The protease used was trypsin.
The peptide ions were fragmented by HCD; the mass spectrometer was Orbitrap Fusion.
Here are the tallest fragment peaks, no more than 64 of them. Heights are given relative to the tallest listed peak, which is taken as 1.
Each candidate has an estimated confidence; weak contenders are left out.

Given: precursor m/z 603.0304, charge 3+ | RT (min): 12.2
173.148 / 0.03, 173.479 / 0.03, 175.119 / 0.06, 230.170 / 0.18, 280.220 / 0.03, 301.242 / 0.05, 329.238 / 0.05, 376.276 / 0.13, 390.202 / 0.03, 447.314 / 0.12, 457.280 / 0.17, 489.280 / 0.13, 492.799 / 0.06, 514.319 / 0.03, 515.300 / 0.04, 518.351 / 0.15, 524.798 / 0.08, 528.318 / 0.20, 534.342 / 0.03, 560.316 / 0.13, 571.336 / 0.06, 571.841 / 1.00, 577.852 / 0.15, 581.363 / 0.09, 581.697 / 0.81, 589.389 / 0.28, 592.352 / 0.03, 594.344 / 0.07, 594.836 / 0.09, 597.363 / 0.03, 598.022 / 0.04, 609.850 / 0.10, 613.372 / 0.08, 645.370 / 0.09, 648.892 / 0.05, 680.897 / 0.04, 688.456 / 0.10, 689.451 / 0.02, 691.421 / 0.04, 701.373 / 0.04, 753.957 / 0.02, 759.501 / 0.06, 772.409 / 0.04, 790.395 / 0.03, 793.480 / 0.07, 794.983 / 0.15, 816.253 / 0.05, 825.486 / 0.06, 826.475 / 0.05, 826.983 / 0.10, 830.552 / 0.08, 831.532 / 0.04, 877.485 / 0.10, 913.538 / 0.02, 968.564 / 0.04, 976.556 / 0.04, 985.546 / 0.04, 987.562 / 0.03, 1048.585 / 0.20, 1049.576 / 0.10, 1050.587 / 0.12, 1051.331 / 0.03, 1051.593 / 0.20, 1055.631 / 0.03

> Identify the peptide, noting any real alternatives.
- [TMT6plex]-K[TMT6plex]AM[Oxidation]GDAAVAAAK[TMT6plex] | high, 99%

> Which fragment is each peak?
intact tag: 230.17
y1: 376.28
y2: 447.31
b5^2+: 489.28
y3: 518.35
b6^2+: 524.80
b7^2+: 560.32
precursor-CH4SO^3+: 581.70
y4: 589.39
b8^2+: 609.85
b9^2+: 645.37
y5: 688.46
y6: 759.50
y9-NH3: 985.55
b6: 1048.59
b7-CH4SO: 1055.63

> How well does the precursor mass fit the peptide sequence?
The m/z should be 603.0287 in theory, so the error is +2.9 ppm.

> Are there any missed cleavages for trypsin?
Yes, 1; the enzyme did not cut after K1.

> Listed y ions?
y1, y2, y3, y4, y5 and y6.

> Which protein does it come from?
Biotin carboxylase (CHLRE_08g359350v5, A0A2K3DGE7), residues 295 to 306.